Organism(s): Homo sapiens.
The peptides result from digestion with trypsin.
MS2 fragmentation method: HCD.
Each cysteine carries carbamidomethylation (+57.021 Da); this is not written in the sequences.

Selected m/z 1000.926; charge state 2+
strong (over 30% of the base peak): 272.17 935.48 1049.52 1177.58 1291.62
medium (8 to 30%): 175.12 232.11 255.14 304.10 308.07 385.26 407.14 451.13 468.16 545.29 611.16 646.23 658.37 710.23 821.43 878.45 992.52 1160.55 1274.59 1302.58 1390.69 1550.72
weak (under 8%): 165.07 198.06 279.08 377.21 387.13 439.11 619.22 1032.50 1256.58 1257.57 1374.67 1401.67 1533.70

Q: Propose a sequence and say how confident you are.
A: GDMM[+15.9949]CVNQNGGYLCIPR, 0.98

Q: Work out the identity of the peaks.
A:
y11	1291.62
y2	272.17
y8	935.48
y9	1049.52
y10	1177.58
b3	304.10
y4	545.29
y3	385.26
y13	1550.72
y5	658.37
y12	1390.69
y1	175.12
b4	451.13
y11-17	1274.59
y10-17	1160.55
int M[+15.9949]C	308.07
y7	878.45
y2-17	255.14
b5	611.16
b6-64	646.23
b6	710.23
int M[+15.9949]CV	407.14
y6	821.43
int MM[+15.9949]	279.08
y9-17	1032.50
y13-17	1533.70
int MM[+15.9949]C	439.11
b4-64	387.13

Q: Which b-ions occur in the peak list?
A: b3, b4, b5 and b6.

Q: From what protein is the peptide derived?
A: Fibulin-5 (FBLN5, Q9UBX5), residues 55 to 71.